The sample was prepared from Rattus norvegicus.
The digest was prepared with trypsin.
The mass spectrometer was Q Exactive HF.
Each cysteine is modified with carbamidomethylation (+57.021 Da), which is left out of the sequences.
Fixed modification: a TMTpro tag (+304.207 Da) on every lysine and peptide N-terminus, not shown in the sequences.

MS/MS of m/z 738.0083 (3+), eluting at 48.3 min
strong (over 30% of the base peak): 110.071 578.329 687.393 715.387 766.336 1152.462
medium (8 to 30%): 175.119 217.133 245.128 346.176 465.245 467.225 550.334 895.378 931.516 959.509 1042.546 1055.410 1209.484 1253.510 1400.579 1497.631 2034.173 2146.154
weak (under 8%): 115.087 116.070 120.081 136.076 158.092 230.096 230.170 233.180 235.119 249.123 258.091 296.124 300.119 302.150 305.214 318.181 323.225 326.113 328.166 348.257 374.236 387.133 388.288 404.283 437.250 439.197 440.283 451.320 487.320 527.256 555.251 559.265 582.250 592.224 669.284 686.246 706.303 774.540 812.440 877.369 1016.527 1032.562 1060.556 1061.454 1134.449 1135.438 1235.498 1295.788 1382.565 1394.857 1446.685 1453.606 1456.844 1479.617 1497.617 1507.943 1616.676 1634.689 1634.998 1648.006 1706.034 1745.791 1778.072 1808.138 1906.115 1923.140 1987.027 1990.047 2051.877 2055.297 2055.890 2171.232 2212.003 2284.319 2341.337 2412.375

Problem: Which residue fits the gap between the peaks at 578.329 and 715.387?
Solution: Here the gap is 137.058, a match for histidine (H) with its residue mass of 137.059.

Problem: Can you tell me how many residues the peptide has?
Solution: Number of residues: 15.

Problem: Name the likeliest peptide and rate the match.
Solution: CIHPFTPCEPSDYER (confident, 99%)

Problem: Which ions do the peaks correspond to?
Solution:
1152.46 y9
715.39 b3
110.07 H immonium
687.39 a3
766.34 y6
578.33 b2
1497.63 y12
1253.51 y10
465.25 b1
175.12 y1
467.23 y3
931.52 a5
217.13 PF-28 internal
1055.41 y8
1042.55 b6-18
245.13 PF internal
550.33 a2
959.51 b5
1400.58 y11
895.38 y7
346.18 PFT internal
812.44 b4
328.17 PFT-18 internal
387.13 PCE internal
1479.62 y12-18
1060.56 b6
1235.50 y10-18
258.09 PC internal
2212.00 precursor
305.21 intact tag
1135.44 y9-17
1032.56 a6
686.25 PCEPSD internal
136.08 Y immonium
1382.57 y11-18
1446.69 b9
120.08 F immonium
437.25 a1
877.37 y7-18
230.10 PC-28 internal
235.12 HP internal
1616.68 y13-18
669.28 y5
249.12 FT internal
1745.79 b12
158.09 y1-17
1134.45 y9-18
300.12 PSD internal
592.22 PSDYE internal
582.25 y4
1634.69 y13

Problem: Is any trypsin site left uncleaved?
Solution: No, none.

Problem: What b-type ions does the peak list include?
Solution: b1, b2, b3, b4, b5, b6, b9 and b12.

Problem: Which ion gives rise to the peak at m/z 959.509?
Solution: The ion b5 accounts for m/z 959.509: the first 5 residues (CIHPF), charge 1+.

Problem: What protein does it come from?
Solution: Plexin C1 (Plxnc1, A0A8I5ZKT8), residues 799 to 813 (shared; other genes: 1).